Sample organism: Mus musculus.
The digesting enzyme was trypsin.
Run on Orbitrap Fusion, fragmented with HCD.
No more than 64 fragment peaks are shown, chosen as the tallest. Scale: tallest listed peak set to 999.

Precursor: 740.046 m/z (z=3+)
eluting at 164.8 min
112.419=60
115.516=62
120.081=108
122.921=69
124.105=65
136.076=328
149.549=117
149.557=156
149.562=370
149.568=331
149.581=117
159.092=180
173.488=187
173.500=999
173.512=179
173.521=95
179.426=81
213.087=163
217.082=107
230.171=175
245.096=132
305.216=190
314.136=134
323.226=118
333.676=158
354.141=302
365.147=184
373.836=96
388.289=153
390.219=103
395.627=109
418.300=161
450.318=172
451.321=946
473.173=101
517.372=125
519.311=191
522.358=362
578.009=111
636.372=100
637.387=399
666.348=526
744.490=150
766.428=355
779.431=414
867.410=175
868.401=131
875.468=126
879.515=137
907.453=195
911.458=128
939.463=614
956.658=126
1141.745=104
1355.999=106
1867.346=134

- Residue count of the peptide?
  The peptide has 14 residues.

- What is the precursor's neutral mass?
  2217.116 Da = 3 × (m/z − 1.00728).

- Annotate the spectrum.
  m/z 451.321: y1
m/z 522.358: y2
m/z 637.387: y3
m/z 766.428: y4
m/z 879.515: y5
m/z 519.311: b2
m/z 666.348: b3
m/z 779.431: b4
m/z 939.463: b5
m/z 875.468: b5-CH4SO
m/z 314.136: internal-PDT
m/z 305.216: cleaved tag

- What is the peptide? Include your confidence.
  (tmtpro)-DVM(ox)IC(cam)PDTSLEDAK(tmtpro)
Conf.: 0.99
Competing matches: nothing close

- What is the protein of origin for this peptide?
  Parkinson disease protein 7 homolog (Park7, Q99LX0), residues 49 to 62.

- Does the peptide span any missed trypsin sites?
  Missed cleavages: none.

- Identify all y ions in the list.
  y1, y2, y3, y4 and y5.